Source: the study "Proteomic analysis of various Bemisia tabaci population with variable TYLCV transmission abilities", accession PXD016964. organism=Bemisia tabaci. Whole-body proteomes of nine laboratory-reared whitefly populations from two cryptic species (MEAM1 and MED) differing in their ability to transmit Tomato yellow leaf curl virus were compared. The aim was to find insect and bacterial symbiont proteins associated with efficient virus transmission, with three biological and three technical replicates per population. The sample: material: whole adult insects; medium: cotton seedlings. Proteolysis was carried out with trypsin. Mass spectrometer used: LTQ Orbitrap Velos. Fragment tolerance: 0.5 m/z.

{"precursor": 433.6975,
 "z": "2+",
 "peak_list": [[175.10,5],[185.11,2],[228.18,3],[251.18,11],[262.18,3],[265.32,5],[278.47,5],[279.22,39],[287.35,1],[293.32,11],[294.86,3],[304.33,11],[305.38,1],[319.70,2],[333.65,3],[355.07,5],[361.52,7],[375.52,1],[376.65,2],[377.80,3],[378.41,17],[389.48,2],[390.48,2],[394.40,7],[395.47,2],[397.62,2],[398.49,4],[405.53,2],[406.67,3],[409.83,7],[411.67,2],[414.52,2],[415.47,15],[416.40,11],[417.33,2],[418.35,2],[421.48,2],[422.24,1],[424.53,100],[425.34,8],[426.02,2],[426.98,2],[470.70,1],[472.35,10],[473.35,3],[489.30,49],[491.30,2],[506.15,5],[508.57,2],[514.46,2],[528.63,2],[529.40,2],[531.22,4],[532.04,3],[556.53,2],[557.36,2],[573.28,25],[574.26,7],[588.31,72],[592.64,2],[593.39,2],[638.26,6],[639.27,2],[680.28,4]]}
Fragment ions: 175.10 y(1); 251.18 a(2); 279.22 b(2); 424.53 precursor-H2O++; 472.35 y(5)-NH3; 473.35 y(5)-NH3 13C; 489.30 y(5); 506.15 b(5); 588.31 y(6)
Proposed sequence: C[Methylthio]EVGASVR
Estimated confidence: good, 95%
PTMs: methylthio (MMTS) blocking on C1
Chemical formula: C33H59N11O12S2
Error: +2.1 ppm
Bonds covered: 4 of 7
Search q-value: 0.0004
Organism: Bemisia tabaci
Precursor neutral mass: 865.380 Da
Residues the ladder does not order: C1-E2, G4-A5, S6-V7